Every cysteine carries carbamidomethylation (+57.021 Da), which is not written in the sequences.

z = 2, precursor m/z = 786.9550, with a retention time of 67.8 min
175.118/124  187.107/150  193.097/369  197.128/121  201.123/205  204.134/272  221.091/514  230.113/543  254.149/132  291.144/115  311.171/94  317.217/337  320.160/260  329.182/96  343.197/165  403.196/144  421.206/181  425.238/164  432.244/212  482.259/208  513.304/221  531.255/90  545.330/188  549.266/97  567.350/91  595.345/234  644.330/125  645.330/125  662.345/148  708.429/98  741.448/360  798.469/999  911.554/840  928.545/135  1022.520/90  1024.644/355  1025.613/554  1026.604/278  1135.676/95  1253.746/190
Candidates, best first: none found

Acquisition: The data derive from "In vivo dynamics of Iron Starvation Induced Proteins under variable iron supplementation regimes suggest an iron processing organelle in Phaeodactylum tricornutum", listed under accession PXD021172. The sample is from Phaeodactylum tricornutum. Protein cleavage by trypsin. Data were collected on Q Exactive Plus.